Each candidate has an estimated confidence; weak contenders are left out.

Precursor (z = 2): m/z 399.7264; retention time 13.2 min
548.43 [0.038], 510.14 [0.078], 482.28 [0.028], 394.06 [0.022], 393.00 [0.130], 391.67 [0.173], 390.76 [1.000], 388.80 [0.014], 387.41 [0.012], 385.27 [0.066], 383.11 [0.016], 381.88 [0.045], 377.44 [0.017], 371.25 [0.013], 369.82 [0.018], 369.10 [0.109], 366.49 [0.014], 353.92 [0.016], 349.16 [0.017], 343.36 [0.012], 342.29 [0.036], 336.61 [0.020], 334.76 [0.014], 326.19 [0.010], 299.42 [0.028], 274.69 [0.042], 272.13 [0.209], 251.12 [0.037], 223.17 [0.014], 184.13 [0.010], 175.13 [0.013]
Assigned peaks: 272.13 [y2+], 385.27 [y3+], 510.14 [b5-NH3+], 390.76 [parent-H2O++]
Call: QGDLLPR
ID confidence: moderate
Alternative assignments: QGDLIPR (very low)
The I/L forms fit the peaks equally well.

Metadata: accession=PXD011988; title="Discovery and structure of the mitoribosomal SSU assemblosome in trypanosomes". Sample: Trypanosoma brucei brucei TREU927. Experimental condition: strain: TREU927; material: affinity-purified mitoribosomal small subunit assembly intermediate. Proteolytic enzyme: trypsin. Analysis was carried out on LTQ Orbitrap Elite. Fragment masses are of low resolution, good to about 0.5 m/z.